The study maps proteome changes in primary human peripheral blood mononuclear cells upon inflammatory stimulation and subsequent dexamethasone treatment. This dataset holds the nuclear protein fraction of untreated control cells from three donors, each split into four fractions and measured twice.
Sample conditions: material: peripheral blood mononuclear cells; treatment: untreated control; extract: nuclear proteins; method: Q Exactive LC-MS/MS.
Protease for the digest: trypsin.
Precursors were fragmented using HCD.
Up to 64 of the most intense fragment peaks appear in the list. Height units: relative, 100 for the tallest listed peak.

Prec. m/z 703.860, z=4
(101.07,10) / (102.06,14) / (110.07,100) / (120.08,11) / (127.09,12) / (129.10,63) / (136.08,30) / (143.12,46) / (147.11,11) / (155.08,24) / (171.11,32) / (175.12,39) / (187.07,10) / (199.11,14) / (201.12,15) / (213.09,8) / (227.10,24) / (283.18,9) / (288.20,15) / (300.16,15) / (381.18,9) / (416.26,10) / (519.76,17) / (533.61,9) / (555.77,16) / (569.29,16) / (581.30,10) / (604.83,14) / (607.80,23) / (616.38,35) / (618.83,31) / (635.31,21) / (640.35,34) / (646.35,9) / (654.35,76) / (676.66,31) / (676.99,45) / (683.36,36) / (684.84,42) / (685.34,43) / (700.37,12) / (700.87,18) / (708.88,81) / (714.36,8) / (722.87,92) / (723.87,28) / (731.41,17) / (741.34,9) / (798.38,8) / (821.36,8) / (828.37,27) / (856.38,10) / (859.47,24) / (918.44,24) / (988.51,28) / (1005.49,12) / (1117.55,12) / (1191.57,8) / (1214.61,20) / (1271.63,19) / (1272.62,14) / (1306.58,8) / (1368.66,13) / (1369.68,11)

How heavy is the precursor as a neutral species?
2811.411 Da, where the mass equals 4 times (m/z − 1.00728).

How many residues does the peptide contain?
27 residues long.

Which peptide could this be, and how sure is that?
RGAGAGGPREEVVAHPGPEEQDSLLQR (99%)

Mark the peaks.
mz,ion
101.07,Q immonium
102.06,E immonium
110.07,H immonium
127.09,int. GP-CO
143.12,int. VA-CO
155.08,int. GP
171.11,int. VA
175.12,y_1
199.11,int. PE-CO
201.12,int. SL
227.10,int. PE
381.18,int. PGPE
416.26,y_3
519.76,b_11++
533.61,b_17+++
569.29,b_12++
607.80,y_10++
616.38,y_5
618.83,b_13++
654.35,b_14++
684.84,y_12++
685.34,y_12++ 13C
714.36,b_15-NH3++
722.87,b_15++
731.41,y_6
859.47,y_7
988.51,y_8
1117.55,y_9
1214.61,y_10
1271.63,y_11